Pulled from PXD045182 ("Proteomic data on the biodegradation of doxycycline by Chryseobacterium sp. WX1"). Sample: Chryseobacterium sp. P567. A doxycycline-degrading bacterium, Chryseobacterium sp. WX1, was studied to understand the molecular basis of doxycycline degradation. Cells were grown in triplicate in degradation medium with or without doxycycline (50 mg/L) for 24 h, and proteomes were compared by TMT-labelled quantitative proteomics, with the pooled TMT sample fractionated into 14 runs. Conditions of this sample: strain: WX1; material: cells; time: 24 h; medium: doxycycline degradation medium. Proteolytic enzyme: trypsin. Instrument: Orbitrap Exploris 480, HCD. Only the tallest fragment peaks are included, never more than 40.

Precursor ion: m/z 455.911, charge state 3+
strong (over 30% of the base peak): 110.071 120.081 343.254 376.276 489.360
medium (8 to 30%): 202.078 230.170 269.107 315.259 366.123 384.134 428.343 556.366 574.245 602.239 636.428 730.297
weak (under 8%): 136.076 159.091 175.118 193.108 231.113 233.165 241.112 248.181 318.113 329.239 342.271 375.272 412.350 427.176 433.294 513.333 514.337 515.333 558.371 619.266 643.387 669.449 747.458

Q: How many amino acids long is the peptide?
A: A total of 9 residues.

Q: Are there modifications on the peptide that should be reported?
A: Yes: a TMT 6/10/11-plex tag on K9.

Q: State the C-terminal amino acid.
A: The residue is lysine (K).

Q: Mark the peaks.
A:
- y1 +K(tmt), 376.276
- y2 +I, 489.360
- y3 +F, 636.428
- b2 +HM, 269.107
- b3 +D, 384.134
- b5 +AF, 602.239
- b6 +Q, 730.297
- y4-NH3, 747.458
- b3-H2O, 366.123
- a2, 241.112
- a5, 574.245
- internal MDA, 318.113
- imm(H), 110.071
- imm(F), 120.081
- cleaved tag, 230.170

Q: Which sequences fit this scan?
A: HMDAFQFIK(tmt) 99%

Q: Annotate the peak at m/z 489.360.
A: m/z 489.360: y2, the last 2 residues (IK), charge 1+.